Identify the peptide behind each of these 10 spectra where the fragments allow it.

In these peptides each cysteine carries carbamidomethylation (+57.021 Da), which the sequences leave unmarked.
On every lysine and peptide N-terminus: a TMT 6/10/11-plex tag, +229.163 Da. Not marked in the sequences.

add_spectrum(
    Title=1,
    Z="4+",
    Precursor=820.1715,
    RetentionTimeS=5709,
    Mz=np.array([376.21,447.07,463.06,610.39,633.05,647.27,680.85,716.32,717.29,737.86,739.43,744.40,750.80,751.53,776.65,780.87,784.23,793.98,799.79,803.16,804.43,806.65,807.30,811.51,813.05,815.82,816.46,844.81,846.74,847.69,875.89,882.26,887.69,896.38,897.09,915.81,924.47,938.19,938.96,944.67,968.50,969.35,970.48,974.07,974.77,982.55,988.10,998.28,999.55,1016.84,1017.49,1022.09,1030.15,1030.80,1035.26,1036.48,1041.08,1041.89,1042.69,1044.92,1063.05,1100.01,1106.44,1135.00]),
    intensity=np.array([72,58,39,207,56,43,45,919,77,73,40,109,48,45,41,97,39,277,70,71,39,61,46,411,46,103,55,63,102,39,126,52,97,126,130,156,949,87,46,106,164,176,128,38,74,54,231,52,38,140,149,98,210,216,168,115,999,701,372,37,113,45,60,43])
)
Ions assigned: none made
Best match: no peptide assigned

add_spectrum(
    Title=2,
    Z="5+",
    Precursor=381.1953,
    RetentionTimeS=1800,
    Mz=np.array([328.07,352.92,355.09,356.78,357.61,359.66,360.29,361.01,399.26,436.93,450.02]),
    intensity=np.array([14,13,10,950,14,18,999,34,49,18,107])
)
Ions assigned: none made
Best match: none found

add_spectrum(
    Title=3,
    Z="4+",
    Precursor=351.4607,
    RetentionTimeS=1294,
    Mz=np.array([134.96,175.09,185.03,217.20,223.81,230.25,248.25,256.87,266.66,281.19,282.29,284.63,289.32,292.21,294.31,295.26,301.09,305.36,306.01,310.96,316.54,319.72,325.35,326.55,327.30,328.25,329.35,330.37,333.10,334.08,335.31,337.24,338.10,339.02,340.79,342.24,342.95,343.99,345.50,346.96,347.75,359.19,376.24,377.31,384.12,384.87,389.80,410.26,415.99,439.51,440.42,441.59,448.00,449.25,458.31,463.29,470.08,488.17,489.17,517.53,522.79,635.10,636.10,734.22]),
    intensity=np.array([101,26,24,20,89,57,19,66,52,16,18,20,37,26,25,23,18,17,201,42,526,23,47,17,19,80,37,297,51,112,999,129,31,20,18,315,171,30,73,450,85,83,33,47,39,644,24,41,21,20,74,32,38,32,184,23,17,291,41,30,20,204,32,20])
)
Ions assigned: {"175.09": "y1", "335.31": "y3++", "384.87": "y4++", "458.31": "y5++", "306.01": "y5+++", "522.79": "y6++", "359.19": "b1", "488.17": "b2", "635.10": "b3", "346.96": "p-H2O++++", "489.17": "b2 M+1", "636.10": "b3 M+1"}
Best match: EEFVHKR
Confidence in the match: 95%
Alternatives: nothing close
Modifications: only the fixed ones; Intensity explained: 49%; Bonds covered: 5 of 6

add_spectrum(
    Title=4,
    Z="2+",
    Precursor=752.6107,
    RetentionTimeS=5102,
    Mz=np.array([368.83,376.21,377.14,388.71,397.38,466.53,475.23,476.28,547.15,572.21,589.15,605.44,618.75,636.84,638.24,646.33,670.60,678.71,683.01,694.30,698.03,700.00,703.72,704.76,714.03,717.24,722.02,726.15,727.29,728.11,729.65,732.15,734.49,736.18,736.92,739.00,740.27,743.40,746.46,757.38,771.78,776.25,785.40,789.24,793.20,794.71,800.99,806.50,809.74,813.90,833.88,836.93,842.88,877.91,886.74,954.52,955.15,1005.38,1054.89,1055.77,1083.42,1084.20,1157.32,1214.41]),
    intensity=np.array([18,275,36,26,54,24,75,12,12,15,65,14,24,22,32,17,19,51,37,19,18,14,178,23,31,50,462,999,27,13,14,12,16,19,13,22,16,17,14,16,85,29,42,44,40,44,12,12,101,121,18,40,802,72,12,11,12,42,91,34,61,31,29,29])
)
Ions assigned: none made
Best match: unassigned

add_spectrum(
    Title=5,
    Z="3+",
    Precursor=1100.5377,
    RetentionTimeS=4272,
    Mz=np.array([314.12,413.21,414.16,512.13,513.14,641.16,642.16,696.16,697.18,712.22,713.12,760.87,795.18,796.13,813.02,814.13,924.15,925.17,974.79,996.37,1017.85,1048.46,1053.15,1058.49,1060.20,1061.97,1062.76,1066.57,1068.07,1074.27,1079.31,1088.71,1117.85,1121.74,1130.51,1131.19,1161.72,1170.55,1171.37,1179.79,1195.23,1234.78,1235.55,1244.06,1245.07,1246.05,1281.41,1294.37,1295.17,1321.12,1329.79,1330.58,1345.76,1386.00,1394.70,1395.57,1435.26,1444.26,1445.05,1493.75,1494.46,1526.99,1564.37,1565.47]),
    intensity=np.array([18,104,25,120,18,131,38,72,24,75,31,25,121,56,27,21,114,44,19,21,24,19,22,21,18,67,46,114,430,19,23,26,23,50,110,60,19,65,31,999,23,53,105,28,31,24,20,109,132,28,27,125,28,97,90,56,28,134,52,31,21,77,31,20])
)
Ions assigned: none made
Best match: no reliable match

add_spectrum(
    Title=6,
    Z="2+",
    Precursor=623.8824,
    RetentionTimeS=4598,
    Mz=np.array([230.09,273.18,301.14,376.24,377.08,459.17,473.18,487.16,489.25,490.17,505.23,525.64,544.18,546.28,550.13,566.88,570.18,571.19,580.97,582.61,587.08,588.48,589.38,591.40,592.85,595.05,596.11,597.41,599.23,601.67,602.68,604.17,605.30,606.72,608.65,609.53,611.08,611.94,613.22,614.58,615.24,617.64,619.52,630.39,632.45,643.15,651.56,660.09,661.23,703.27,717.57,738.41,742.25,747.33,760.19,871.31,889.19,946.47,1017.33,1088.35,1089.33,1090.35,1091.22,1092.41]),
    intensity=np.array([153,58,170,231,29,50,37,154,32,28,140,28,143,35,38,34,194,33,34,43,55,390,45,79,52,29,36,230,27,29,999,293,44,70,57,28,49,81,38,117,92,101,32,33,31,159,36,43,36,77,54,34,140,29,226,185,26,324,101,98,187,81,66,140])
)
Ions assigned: none made
Best match: no peptide assigned

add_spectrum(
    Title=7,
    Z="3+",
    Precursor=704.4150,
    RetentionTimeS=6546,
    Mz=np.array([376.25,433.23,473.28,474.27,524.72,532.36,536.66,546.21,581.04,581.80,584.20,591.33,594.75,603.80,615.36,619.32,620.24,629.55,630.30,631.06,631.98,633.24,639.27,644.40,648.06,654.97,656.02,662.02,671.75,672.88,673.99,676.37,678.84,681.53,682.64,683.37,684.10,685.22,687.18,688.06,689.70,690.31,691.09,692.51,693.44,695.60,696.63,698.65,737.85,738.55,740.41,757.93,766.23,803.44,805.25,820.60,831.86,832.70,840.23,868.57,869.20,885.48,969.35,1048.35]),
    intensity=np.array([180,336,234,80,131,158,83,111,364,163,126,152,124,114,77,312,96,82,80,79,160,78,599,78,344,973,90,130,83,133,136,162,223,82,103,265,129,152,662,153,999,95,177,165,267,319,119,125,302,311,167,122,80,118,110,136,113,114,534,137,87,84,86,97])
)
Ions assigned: {"376.25": "y1", "433.23": "y2", "619.32": "y3", "766.23": "y4", "532.36": "y7++", "687.18": "b5", "524.72": "b8++", "840.23": "b13++", "868.57": "b14++", "737.85": "b12-H2O++", "698.65": "p-H2O+++", "620.24": "y3 M+1", "688.06": "b5 M+1"}
Best match: GSLSLTFLPLSFWGK
Confidence in the match: 80%
Alternatives: nothing close

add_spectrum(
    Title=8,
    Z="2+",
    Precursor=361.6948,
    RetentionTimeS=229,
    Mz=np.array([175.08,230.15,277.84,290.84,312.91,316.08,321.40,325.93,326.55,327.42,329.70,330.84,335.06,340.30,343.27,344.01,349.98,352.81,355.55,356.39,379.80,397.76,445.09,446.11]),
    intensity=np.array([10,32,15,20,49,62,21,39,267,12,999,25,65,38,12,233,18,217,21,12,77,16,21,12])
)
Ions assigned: none made
Best match: not identified

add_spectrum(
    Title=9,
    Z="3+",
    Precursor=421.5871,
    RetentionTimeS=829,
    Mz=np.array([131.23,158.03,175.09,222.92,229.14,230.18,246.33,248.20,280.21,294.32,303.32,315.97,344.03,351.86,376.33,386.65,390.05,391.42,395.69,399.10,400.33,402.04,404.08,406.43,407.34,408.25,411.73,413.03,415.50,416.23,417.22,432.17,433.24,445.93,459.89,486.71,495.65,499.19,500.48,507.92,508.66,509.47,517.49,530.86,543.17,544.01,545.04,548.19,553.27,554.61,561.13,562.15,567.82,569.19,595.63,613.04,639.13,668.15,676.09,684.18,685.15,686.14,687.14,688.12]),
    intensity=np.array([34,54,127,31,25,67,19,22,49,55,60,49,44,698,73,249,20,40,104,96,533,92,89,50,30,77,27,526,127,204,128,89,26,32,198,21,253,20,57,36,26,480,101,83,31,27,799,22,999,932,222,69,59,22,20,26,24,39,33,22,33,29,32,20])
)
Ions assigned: {"175.09": "y1", "432.17": "y4", "561.13": "y5", "351.86": "b2++", "416.23": "b3++", "459.89": "b4++", "509.47": "b5++", "545.04": "b6++", "433.24": "y4 M+1", "562.15": "y5 M+1"}
Best match: KDESVAR
Confidence in the match: 90%
Alternatives: nothing close
Modifications: only the fixed ones; Intensity explained: 34%; Bonds covered: 5 of 6

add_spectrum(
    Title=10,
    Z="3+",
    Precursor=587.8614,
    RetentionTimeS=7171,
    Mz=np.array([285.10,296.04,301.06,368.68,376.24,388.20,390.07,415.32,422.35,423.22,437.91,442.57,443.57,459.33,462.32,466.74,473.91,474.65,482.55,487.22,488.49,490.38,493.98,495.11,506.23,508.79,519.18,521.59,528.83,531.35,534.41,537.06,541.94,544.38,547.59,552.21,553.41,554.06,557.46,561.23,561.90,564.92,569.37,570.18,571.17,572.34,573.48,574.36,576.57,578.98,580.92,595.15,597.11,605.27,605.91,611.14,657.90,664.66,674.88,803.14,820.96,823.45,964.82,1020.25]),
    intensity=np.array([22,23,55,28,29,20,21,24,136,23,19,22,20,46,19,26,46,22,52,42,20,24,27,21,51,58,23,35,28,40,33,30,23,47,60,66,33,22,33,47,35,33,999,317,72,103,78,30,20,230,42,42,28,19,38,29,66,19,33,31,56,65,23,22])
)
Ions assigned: none made
Best match: unassigned

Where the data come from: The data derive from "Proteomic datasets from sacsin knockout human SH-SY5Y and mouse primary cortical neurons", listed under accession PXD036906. Taxon: Mus musculus. Digest: trypsin. Fragment ions were generated by CID. The fragment scans are low resolution (about ±0.5 m/z).